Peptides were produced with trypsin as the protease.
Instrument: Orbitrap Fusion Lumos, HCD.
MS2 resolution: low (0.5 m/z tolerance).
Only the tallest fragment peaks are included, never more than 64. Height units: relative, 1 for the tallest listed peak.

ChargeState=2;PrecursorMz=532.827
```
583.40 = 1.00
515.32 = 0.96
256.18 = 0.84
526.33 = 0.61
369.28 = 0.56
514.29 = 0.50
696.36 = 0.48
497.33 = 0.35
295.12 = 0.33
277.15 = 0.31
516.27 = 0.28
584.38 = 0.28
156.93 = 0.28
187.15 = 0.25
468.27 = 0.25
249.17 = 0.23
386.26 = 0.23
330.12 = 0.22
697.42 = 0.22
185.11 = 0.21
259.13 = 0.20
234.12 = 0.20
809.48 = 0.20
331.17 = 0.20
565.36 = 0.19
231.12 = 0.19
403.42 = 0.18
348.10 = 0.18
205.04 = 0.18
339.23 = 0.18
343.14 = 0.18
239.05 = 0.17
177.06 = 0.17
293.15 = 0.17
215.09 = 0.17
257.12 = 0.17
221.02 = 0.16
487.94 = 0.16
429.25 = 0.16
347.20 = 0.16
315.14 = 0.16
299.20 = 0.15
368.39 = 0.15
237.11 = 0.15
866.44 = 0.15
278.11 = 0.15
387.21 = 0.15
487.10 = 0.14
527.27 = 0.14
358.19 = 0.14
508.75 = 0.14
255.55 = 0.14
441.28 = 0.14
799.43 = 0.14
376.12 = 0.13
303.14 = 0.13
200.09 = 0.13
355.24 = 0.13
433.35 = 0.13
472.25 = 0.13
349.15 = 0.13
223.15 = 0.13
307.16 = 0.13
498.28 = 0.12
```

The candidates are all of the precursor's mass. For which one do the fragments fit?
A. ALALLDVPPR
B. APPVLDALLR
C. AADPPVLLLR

Result: A, ALALLDVPPR. In terms of matched b and y ions, the counts are 9 for A, 3 for B and 4 for C.

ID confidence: near certain, 99%
Matched peaks:
468.27,y(4)
583.40,y(5)
696.36,y(6)
809.48,y(7)
497.33,y(9)++
185.11,b(2)
256.18,b(3)
369.28,b(4) or y(3)
584.38,y(5) isotope
697.42,y(6) isotope